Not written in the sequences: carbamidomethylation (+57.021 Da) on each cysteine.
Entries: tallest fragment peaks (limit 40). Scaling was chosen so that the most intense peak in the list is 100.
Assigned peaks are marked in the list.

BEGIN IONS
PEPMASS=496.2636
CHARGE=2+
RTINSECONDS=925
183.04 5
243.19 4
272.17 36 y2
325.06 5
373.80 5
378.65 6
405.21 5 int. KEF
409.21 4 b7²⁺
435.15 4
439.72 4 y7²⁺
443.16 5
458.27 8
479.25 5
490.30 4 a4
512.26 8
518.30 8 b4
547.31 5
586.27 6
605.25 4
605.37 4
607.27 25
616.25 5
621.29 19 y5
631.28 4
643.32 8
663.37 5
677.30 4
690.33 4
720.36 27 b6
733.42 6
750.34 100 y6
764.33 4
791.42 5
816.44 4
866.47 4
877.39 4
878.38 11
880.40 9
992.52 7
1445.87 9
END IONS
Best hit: LKEFSDPR [99%]
Mods: none
Chemical formula: C44H70N12O14
Theoretical neutral mass: 990.5134 Da
Error: -0.8 ppm
Matched intensity: 52%
Bond coverage: 6 of 7
Taxon: Flavobacterium johnsoniae
Precursor neutral mass: 990.513 Da

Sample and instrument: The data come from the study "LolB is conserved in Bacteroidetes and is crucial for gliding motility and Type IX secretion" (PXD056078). The sample was taken from Flavobacterium johnsoniae. Digestion was done with trypsin. Analysis was carried out on timsTOF Pro.